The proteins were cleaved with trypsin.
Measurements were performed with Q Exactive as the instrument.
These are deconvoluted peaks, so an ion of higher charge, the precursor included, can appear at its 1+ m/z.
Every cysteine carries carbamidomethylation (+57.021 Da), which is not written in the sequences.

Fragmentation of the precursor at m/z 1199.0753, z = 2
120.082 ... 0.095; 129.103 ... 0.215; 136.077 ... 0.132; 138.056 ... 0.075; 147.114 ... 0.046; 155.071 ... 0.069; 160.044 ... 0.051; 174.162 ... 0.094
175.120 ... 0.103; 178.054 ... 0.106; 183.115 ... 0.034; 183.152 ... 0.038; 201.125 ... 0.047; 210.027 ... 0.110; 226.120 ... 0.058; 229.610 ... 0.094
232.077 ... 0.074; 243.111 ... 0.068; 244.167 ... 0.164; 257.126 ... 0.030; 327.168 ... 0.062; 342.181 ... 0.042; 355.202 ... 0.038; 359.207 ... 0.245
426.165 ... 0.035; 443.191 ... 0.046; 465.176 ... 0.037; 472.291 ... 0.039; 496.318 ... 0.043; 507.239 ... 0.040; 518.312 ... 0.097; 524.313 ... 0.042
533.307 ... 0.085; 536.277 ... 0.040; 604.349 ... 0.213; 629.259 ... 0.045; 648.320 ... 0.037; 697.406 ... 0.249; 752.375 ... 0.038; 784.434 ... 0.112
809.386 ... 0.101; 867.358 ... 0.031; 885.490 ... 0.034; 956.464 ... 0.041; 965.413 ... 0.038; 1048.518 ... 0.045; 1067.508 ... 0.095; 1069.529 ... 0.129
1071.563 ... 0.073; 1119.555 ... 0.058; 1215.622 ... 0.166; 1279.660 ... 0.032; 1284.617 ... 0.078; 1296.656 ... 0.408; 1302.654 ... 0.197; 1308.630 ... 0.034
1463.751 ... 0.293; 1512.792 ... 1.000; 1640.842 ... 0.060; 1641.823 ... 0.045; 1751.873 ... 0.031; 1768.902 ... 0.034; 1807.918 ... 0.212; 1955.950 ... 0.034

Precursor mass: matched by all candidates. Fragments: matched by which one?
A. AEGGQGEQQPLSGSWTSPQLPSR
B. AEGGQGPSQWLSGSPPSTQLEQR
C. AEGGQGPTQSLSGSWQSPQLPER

A fits best. A count of matched b and y ions gives 14 for A, 2 for B and 3 for C.

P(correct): 99%
Peaks accounted for: y1 at 175.120, y3 at 359.207, y4 at 472.291, y6 at 697.406, y7 at 784.434, y8 at 885.490, y9 at 1071.563, y11 at 1215.622, y12 at 1302.654, y14 at 1512.792, y15 at 1640.842, y16 at 1768.902, b5 at 443.191, b7 at 629.259, y3-17 at 342.181, y16-17 at 1751.873, b5-17 at 426.165, b9-18 at 867.358, b10-17 at 965.413, LS-18 internal at 183.115, LS internal at 201.125, QP internal at 226.120, GGQ internal at 243.111, QQ internal at 257.126, PLSG internal at 355.202